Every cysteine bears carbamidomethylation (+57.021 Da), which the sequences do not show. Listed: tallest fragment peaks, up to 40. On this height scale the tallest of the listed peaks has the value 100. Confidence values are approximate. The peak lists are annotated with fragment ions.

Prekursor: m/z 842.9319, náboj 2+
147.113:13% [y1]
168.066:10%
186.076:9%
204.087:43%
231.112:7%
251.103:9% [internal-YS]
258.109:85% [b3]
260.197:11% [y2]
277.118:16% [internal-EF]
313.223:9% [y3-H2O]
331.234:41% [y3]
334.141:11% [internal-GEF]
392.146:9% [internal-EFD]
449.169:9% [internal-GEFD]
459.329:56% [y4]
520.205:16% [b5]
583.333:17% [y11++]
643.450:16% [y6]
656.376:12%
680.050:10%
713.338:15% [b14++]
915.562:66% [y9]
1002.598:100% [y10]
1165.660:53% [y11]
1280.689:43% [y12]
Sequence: AGEFDYSGSQAIKALK
Match confidence: near certain, 99%
Competing matches: nothing close
Calculated monoisotopic mass: 1683.8468 Da
Error: +1.5 ppm
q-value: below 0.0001
From protein: Multifunctional protein CAD (Cad, B2RQC6)
Residues: 409-424
Protein's organism: Mus musculus
Precursor neutral mass: 1683.849 Da
Residues the ladder does not order: A1-E3, G8-Q10, A11-I12

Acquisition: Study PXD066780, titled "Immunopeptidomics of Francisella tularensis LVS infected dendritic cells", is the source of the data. The study identifies MHC class II peptides from Francisella tularensis presented by mouse bone marrow-derived dendritic cells infected with the LVS strain or its dsbA deletion mutant, with lipopolysaccharide-stimulated uninfected cells as controls. It also compares the proteomes of in vitro cultured LVS and LVS dsbA mutant bacteria by label-free quantitation. These peptides were analyzed without prior protease digestion. These spectra were measured on Q Exactive.